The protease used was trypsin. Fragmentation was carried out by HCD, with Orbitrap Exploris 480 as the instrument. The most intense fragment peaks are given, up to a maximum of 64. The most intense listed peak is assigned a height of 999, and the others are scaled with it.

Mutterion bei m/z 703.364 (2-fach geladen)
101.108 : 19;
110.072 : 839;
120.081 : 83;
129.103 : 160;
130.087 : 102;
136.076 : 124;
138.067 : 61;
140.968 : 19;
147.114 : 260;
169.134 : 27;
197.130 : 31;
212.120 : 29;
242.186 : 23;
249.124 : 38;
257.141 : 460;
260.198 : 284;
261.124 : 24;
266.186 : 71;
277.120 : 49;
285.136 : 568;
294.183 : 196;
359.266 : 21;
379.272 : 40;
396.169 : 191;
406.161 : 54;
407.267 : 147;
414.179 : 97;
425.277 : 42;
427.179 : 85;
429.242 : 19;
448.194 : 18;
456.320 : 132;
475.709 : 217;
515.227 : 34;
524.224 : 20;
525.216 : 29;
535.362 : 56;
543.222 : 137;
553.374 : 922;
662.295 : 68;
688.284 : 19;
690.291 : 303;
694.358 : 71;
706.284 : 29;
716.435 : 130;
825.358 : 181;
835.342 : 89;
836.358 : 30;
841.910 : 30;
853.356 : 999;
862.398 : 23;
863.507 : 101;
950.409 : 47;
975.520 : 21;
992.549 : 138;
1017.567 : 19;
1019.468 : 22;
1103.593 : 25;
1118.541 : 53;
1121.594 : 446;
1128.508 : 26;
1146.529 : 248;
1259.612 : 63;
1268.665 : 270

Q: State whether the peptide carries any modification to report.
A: No, none.

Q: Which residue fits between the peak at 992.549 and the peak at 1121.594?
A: A gap of 129.045 fits glutamate (E), residue mass 129.043.

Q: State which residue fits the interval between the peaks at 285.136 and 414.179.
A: It works out to 129.043, which fits glutamate (E) (residue mass 129.043).

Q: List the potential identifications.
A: HFEEFYPPVIK (firm, 99%)

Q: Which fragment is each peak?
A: {"y1": 147.114, "y2": 260.198, "y3": 359.266, "y4": 456.320, "y5": 553.374, "y6": 716.435, "y7": 863.507, "y8": 992.549, "y9": 1121.594, "y10": 1268.665, "b2": 285.136, "b3": 414.179, "b4": 543.222, "b5": 690.291, "b6": 853.356, "b6++": 427.179, "b7": 950.409, "b7++": 475.709, "b9": 1146.529, "b10": 1259.612, "y1-H2O": 129.103, "y1-NH3": 130.087, "y2-H2O": 242.186, "y8-NH3": 975.520, "b3-H2O": 396.169, "b4-H2O": 525.216, "b6-H2O": 835.342, "b8-H2O++": 515.227, "a2": 257.141, "a5": 662.295, "a6": 825.358, "a9": 1118.541, "precursor-H2O++": 694.358, "internal PV-CO": 169.134, "internal PV": 197.130, "internal FE-CO": 249.124, "internal YP": 261.124, "internal FE": 277.120, "internal PPV": 294.183, "internal FEE": 406.161, "internal PPVI": 407.267, "imm. K": 101.108, "imm. H": 110.072, "imm. F": 120.081, "imm. Y": 136.076}

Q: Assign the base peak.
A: m/z 853.356 is identified as b6, representing the first 6 residues (HFEEFY), charge 1+.

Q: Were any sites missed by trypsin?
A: None were missed.

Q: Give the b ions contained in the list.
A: b2, b3, b4, b5, b6, b7, b9 and b10.

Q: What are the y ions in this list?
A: y1, y2, y3, y4, y5, y6, y7, y8, y9 and y10.